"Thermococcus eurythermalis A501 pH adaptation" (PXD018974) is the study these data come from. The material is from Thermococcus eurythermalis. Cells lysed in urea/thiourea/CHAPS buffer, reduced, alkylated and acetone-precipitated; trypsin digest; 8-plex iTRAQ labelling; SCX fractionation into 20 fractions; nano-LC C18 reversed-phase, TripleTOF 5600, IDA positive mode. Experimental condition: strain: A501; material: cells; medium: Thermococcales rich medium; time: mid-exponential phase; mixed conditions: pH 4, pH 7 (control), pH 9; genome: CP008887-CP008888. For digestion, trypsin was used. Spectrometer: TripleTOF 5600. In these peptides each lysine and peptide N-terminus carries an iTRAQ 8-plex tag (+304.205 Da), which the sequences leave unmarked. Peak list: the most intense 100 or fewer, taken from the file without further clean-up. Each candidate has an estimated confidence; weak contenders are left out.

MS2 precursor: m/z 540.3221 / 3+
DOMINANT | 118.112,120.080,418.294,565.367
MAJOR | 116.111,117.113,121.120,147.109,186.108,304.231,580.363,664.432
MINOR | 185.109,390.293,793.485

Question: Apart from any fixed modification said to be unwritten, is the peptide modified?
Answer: The answer is no.

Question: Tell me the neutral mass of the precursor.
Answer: The calculation (m/z − 1.00728) × 3 returns 1617.944 Da.

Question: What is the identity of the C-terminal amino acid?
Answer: Lysine, symbol K.

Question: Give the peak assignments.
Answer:
mz,ion
116.111,reporter
117.113,reporter
118.112,reporter
121.120,reporter
390.293,a1
418.294,b1
565.367,b2
580.363,y2
664.432,b3
793.485,b4

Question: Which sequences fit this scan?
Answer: LFVEFVEK
Confidence: secure
Close rivals: none close

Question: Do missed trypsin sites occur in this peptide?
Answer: Zero missed sites.

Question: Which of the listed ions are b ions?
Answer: b1, b2, b3 and b4.